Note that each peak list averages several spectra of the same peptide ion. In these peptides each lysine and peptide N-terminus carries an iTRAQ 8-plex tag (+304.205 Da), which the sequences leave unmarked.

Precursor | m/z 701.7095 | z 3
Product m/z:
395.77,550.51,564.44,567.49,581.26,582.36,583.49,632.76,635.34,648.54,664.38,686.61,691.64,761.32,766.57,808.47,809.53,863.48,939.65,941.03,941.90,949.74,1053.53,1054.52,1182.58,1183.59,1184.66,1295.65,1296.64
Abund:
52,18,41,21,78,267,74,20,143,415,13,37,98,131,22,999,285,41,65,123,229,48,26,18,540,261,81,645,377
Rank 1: LYLDEDELPEMK 0.99
Mods: only the fixed ones
Formula: C80[13C]14H151N19[15N]2O30S
Backbone bonds with an ion: 5 of 11
Residues the ladder does not order: L1-Y2, L3-D6, P9-E10, M11-K12
Annotated peaks:
564.44 y2-H2O
581.26 b2
582.36 y2
648.54 b8 2+
761.32 b10 2+
808.47 y4
1053.53 b6
1054.52 b6 iso1
1182.58 b7
1183.59 b7 iso1
1295.65 b8
1296.64 b8 iso1

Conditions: The origin of the sample is Arabidopsis thaliana. Precursors were fragmented using CID. Fragment m/z values are accurate only to about 0.5.